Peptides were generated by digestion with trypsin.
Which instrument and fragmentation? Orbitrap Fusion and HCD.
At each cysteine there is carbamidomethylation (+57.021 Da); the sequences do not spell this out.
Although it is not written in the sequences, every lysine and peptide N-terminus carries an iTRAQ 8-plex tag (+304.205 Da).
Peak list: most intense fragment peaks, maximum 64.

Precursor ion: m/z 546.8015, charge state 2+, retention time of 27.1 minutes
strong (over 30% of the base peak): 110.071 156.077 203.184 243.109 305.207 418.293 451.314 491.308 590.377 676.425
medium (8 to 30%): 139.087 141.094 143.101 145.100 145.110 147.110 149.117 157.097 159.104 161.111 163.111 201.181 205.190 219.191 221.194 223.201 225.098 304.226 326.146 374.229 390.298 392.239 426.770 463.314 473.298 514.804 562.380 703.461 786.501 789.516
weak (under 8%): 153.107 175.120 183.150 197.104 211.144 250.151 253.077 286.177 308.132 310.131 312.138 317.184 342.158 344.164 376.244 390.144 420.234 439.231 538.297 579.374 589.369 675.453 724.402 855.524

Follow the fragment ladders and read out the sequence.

The precursor, m/z 546.8015 with charge state 2+, has neutral mass 1091.588 Da.

y ions in order from the C-terminus, measured from water plus a proton (19.018):
y1 156.077: +137.059 = H
y2 243.109: +87.032 = S
y3 390.144: +147.035 = M(+15.99)
Gap from the last y ion to MH+: 702.45 = unidentified residues

b ladder as read from the N-terminus, with a proton (1.007) as the base:
b1 392.239: +391.232 = S with the terminal +304.21
b2 491.308: +99.069 = V
b3 590.377: +99.069 = V
b4 703.461: +113.084 = L/I
From the final b ion to the whole peptide (MH+ minus water): 371.12 = unidentified residues

SVVLM(+15.99)SH is the matched peptide, and its calculated mass is 1091.595 Da. Note that the steps do not separate L from I.

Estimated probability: 99%
Marked peaks:
110.071  H immonium
156.077  y1
225.098  y2-H2O
243.109  y2
326.146  y3-CH4SO
390.144  y3
392.239  b1
439.231  y4-CH4SO
463.314  a2
473.298  b2-H2O
491.308  b2
514.804  p-CH4SO(2+)
538.297  p-NH3(2+)
562.380  a3
590.377  b3
703.461  b4
786.501  b5-CH4SO